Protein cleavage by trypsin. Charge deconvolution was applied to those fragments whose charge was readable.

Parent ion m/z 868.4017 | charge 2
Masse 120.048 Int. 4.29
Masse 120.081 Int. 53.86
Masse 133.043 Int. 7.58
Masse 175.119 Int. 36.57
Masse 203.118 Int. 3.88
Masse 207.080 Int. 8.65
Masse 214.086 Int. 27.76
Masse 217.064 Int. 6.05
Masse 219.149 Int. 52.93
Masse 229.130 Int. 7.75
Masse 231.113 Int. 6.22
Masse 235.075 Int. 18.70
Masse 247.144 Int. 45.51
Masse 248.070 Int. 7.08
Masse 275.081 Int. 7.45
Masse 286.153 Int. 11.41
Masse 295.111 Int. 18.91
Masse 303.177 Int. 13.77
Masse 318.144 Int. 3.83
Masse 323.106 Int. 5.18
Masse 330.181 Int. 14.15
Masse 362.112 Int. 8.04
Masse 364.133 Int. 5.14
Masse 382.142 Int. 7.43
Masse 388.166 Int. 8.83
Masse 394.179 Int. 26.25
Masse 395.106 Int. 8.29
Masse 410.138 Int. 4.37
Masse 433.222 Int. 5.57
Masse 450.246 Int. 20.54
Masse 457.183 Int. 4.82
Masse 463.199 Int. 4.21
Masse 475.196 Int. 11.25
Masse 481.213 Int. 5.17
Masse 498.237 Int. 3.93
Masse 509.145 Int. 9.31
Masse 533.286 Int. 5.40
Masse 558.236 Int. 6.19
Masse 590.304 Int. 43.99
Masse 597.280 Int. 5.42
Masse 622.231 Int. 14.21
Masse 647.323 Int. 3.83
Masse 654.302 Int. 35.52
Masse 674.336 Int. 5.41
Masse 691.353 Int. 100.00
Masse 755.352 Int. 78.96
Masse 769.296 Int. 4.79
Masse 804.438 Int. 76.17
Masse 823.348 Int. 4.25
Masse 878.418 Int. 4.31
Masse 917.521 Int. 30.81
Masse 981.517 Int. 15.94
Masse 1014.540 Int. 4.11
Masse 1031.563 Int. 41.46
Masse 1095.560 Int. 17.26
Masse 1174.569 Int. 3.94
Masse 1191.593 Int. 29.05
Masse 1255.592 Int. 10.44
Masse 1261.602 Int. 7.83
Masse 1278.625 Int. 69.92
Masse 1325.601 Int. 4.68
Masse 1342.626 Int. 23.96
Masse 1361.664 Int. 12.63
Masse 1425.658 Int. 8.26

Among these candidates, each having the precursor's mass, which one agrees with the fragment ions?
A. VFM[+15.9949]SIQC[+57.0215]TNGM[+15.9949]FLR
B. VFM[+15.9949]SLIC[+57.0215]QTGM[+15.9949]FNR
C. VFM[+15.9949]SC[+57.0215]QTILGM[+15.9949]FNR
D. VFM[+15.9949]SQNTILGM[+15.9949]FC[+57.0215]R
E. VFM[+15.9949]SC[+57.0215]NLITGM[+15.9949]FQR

Choice E, VFM[+15.9949]SC[+57.0215]NLITGM[+15.9949]FQR. Match counts for b and y ions: 6 for A, 6 for B, 8 for C, 6 for D and 13 for E.

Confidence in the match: firm, 99%
Annotated peaks:
120.08  Imm-F
133.04  Imm-C(cam)
175.12  y1
207.08  internal M[+15.9949]S-CO
217.06  internal M[+15.9949]S-H2O
219.15  a2
235.08  internal M[+15.9949]S
247.14  b2
248.07  internal SC[+57.0215]
275.08  internal C[+57.0215]N
286.15  y2-NH3
295.11  internal FM[+15.9949]
303.18  y2
330.18  b3-CH4SO
362.11  internal SC[+57.0215]N
364.13  internal FM[+15.9949]S-H2O
382.14  internal FM[+15.9949]S
388.17  internal C[+57.0215]NL
394.18  b3
395.11  internal M[+15.9949]SC[+57.0215]
433.22  y3-NH3
450.25  y3
463.20  b4-H2O
475.20  internal SC[+57.0215]NL
481.21  b4
509.15  internal M[+15.9949]SC[+57.0215]N
533.29  y4-CH4SO
590.30  y5-CH4SO
597.28  y4
654.30  y5
691.35  y6-CH4SO
755.35  y6
804.44  y7-CH4SO
917.52  y8-CH4SO
981.52  y8
1031.56  y9-CH4SO
1095.56  y9
1191.59  y10-CH4SO
1255.59  y10
1278.63  y11-CH4SO
1325.60  y11-NH3
1342.63  y11
1425.66  y12-CH4SO